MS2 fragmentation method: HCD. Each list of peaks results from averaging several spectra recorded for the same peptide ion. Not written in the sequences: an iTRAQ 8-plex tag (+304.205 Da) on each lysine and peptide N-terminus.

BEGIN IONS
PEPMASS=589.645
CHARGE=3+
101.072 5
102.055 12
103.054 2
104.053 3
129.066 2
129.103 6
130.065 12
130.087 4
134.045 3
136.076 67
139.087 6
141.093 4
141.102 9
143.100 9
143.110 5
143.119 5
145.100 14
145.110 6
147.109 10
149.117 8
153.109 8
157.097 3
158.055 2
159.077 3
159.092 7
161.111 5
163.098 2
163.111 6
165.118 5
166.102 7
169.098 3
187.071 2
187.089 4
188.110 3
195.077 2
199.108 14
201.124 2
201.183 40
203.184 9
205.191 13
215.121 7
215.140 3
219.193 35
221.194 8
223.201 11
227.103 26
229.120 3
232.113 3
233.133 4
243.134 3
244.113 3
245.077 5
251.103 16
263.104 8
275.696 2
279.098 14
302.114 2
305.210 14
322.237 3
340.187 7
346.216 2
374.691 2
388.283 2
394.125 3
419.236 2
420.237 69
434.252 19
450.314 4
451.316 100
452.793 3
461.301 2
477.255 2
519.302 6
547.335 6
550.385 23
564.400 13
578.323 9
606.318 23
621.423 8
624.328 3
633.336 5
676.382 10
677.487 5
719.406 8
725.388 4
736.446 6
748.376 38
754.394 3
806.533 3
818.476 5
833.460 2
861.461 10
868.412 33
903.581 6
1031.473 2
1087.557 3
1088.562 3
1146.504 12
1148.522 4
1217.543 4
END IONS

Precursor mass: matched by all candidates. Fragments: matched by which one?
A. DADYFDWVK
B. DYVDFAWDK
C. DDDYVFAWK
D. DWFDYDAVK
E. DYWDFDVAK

DWFDYDAVK, choice D. The b and y ions that match come to 8 for A, 2 for B, 2 for C, 11 for D and 6 for E.

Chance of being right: 99%
Explained peaks:
451.316,y1
420.237,b1
136.076,immonium Y
868.412,b4
550.385,y2
606.318,b2
305.210,intact tag
1146.504,b6
578.323,a2
621.423,y3
159.092,immonium W
736.446,y4
1217.543,b7
725.388,a3
394.125,internal DYD
275.696,y2^2
1031.473,b5